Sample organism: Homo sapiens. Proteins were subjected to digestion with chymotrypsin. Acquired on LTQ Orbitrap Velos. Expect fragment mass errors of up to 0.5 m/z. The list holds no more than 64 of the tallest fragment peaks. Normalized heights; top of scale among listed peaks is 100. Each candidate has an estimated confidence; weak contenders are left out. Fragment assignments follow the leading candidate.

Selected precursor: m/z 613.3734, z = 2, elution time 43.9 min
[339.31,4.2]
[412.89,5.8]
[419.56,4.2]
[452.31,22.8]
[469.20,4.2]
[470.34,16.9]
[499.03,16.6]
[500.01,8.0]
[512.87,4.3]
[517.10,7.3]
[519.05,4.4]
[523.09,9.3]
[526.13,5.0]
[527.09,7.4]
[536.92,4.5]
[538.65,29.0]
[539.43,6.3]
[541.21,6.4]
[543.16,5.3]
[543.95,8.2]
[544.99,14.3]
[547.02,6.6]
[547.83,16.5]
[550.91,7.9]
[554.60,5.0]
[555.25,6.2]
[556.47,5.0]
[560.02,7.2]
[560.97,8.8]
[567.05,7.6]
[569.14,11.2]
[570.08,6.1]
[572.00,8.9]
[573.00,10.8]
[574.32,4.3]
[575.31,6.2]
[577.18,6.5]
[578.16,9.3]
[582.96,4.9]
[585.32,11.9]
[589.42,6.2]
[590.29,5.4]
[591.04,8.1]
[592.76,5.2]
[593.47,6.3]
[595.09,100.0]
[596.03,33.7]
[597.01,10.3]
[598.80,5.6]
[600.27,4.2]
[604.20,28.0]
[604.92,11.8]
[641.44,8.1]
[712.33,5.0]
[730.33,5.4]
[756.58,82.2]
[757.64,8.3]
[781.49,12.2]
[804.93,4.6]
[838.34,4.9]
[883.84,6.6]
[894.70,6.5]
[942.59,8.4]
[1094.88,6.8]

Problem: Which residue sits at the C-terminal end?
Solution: L/I, that is, leucine or isoleucine.

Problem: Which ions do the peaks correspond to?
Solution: 641.44: y6 | 756.58: y7 | 942.59: y9 | 470.34: b5 | 585.32: b6 | 781.49: b8 | 894.70: b9 | 452.31: b5-H2O | 757.64: y7 iso1

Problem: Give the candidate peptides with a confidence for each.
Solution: GILSVDPVLSIL
Confidence: 0.99

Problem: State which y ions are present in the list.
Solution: y6, y7 and y9.

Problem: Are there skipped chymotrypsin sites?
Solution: Missed after L3 and L9; count 2.

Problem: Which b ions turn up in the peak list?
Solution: b5, b6, b8 and b9.

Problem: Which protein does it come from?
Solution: Mini-chromosome maintenance complex-binding protein (MCMBP, Q9BTE3), residues 260 to 271.